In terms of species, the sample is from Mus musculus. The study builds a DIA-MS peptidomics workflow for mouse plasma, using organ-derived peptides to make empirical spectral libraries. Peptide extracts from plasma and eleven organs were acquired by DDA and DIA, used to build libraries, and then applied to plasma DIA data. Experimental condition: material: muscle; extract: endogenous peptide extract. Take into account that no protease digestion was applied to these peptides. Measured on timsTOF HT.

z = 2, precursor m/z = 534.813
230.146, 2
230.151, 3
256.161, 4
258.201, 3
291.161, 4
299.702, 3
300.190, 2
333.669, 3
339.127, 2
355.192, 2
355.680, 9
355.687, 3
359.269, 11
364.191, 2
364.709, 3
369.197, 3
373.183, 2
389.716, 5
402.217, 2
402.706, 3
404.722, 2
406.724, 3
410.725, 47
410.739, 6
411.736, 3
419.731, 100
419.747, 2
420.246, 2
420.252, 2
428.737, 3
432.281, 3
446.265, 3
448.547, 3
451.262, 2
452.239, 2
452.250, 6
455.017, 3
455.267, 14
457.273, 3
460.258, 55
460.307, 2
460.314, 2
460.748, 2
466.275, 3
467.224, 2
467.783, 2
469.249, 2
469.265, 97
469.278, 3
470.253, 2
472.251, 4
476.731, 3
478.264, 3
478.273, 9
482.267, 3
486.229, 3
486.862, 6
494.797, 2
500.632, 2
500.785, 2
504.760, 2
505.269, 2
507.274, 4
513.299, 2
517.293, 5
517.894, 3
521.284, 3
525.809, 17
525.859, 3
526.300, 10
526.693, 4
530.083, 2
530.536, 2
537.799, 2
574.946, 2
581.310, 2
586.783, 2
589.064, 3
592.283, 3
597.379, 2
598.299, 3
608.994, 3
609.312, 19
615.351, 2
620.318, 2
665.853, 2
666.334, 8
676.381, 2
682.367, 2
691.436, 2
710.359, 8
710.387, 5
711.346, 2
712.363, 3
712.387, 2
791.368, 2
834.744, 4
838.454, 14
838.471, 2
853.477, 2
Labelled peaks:
ion	m/z
b7++	419.73
b8++	469.27
b8-H2O++	460.26
b7-H2O++	410.73
b5+	609.31
parent-H2O++	525.81
b7+	838.45
y3+	359.27
parent-NH3++	526.30
b6++	355.68
b6+	710.36
b4+	472.25
int VHTK	466.28
b5-NH3+	592.28
int TK	230.15
b3+	373.18
y5+	597.38
b8-NH3++	460.75
int EVHT	467.22
a6+	682.37
y4+	460.31
ID: SREVHTKVI (98%)
Modified residues: none; Theoretical neutral mass: 1067.6087 Da; Explained intensity: 63%; Bonds covered: 6 of 8; Precursor neutral mass: 1067.611 Da